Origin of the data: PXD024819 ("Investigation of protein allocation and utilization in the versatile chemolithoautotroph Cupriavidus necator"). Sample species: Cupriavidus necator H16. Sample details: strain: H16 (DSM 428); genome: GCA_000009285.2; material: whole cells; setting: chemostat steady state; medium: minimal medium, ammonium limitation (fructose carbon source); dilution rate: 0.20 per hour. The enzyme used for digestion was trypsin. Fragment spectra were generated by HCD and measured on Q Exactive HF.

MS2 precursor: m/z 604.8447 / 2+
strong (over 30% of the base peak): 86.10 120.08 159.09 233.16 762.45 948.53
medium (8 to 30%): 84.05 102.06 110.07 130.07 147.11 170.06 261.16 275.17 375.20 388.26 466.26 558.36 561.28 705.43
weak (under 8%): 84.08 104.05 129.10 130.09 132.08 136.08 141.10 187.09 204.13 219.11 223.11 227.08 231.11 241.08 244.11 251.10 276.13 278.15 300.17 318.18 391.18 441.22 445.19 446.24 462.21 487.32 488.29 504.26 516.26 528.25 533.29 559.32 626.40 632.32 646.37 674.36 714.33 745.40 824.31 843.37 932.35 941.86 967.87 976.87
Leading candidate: FIWGFAVIAGK
P(correct): 99%
PTMs: none
Elemental formula: C62H89N13O12
Calculated mass: 1207.6754 Da
Bond coverage: 9 of 10
Source protein: Uncharacterized protein (H16_A2510, Q0K8S3)
Position in protein: 15-25
Measured neutral mass: 1207.675 Da
Stretches of unproven order: F1-I2
Fragment ions: 233.16 a(2), 159.09 imm W, 120.08 imm F, 86.10 imm L/I, 948.53 y(9), 762.45 y(8), 466.26 y(9)-NH3++, 261.16 b(2), 388.26 y(4), 275.17 y(3), 558.36 y(6), 705.43 y(7), 375.20 internal GFAV, 147.11 y(1), 487.32 y(5), 129.10 y(1)-H2O, 204.13 y(2), 244.11 internal WG, 462.21 internal WGFA, 84.08 imm K-NH3, 130.09 y(1)-NH3, 276.13 internal GFA, 391.18 internal WGF, 504.26 b(4), 300.17 internal IW, 318.18 internal FAV, 219.11 internal FA